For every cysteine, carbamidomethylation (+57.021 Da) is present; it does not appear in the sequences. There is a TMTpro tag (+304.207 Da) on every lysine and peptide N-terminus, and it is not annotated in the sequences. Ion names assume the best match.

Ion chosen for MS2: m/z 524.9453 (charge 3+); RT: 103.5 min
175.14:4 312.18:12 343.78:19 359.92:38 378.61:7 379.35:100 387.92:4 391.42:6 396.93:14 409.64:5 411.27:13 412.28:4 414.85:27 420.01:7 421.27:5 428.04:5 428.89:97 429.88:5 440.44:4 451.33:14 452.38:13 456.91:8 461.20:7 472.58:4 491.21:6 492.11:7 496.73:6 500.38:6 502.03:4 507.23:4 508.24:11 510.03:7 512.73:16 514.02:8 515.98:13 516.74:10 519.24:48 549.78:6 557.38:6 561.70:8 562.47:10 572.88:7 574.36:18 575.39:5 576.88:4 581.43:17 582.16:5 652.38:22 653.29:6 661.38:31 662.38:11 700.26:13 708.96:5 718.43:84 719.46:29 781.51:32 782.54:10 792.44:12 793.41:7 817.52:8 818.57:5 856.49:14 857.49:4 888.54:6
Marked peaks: 175.14 y1, 312.18 y2, 411.27 y3, 574.36 y4, 661.38 y5, 792.44 y6, 396.93 y6^2, 461.20 y7^2, 496.73 y8^2, 581.43 b2, 652.38 b3, 781.51 b4, 456.91 b5^2, 500.38 b6^2, 700.26 b9^2, 519.24 prec-18^3, 412.28 y3 isotope, 575.39 y4 isotope, 653.29 b3 isotope, 662.38 y5 isotope, 782.54 b4 isotope, 793.41 y6 isotope
What it could be:
- YLAEMSYVHR (secure, 99%)
Modifications: only the fixed ones
Elemental formula: C65[13C]7H110N16[15N]2O19S
Calculated mass: 1571.8091 Da
Precursor error: +3.2 ppm
Intensity explained: 32%
Source protein: Ephrin type-B receptor 4 (EPHB4, P54760)
Order taken from the database: Y1-L2

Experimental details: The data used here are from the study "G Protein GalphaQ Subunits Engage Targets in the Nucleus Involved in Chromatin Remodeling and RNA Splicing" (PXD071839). Sample: Homo sapiens. Sample conditions: strain: HEK293A; material: cells; extract: streptavidin pulldown of biotinylated proteins; multiplexed conditions: Galphaq(Q209L)-TurboID, Galphaq(wild type)-TurboID, TurboID-CaaX control. Peptides were produced with trypsin as the protease. Spectra were acquired by CID fragmentation; the instrument was Orbitrap Fusion. Fragment masses are of low resolution, good to about 0.5 m/z.